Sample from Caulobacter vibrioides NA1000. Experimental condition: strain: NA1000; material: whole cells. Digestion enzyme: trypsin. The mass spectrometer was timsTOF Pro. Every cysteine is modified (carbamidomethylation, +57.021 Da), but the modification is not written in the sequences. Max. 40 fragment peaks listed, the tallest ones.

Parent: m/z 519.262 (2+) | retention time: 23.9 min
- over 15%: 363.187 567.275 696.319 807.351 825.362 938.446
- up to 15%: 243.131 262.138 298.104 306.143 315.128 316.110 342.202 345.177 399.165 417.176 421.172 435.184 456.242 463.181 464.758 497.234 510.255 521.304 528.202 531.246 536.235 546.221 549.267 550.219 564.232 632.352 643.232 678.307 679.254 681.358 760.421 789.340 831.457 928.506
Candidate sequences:
1) VIEEGFTDK: 0.99
Elemental formula: C46H72N10O17 | Bond coverage: 7 of 8 | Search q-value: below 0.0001 | Source protein: K(+)-insensitive pyrophosphate-energized proton pump (hppA, Q9A8J0) | Position in protein: 649-657 | Organism: Caulobacter vibrioides | Precursor neutral mass: 1036.509 Da | Order taken from the database: D8-K9
Assignments:
- 262.138: y2+
- 306.143: int. GFT
- 342.202: b3+
- 345.177: y3-H2O+
- 363.187: y3+
- 421.172: int. GFTD
- 435.184: int. EGFT
- 463.181: int. EEGF
- 510.255: y4+
- 549.267: y5-H2O+
- 567.275: y5+
- 678.307: y6-H2O+
- 696.319: y6+
- 807.351: y7-H2O+
- 825.362: y7+
- 938.446: y8+